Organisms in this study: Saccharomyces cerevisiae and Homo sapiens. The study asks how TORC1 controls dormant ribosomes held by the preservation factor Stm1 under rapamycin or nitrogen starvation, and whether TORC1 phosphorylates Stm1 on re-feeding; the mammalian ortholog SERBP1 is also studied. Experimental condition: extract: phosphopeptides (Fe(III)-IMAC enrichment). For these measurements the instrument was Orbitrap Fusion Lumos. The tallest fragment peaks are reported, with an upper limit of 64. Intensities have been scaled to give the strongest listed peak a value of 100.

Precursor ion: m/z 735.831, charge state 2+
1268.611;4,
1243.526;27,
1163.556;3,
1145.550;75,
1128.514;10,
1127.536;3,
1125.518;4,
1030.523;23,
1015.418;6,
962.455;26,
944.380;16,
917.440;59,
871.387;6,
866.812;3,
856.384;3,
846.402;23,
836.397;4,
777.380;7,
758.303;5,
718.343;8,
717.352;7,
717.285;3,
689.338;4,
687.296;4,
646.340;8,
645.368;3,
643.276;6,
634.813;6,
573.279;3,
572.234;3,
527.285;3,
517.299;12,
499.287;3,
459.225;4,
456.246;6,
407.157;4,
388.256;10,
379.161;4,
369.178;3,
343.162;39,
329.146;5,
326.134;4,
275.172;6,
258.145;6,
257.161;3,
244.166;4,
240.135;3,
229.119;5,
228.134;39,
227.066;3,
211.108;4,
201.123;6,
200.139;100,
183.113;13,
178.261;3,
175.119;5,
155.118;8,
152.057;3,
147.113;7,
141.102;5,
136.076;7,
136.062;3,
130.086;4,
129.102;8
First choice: NIDLAS[Phospho]MEELQK (near certain)
Mods: phosphorylation on S6; Calculated mass: 1469.6473 Da; Intensity explained: 74%; Neutral mass: 1469.647 Da; Order not shown by the fragments: N1-I2
Interpreted peaks: 129.10 [y1-H2O]; 130.09 [y1-NH3]; 147.11 [y1]; 200.14 [a2]; 201.12 [int. ID-CO]; 211.11 [b2-NH3]; 228.13 [b2]; 229.12 [int. ID]; 257.16 [y2-H2O]; 258.15 [y2-NH3]; 275.17 [y2]; 326.13 [b3-NH3]; 343.16 [b3]; 388.26 [y3]; 456.25 [b4]; 459.23 [y8-H3PO4^2+]; 499.29 [y4-H2O]; 517.30 [y4]; 527.29 [b5]; 573.28 [y10-H3PO4^2+]; 646.34 [y5]; 777.38 [y6]; 846.40 [y7-H3PO4]; 856.38 [b8-H3PO4]; 917.44 [y8-H3PO4]; 944.38 [y7]; 1015.42 [y8]; 1030.52 [y9-H3PO4]; 1145.55 [y10-H3PO4]; 1243.53 [y10]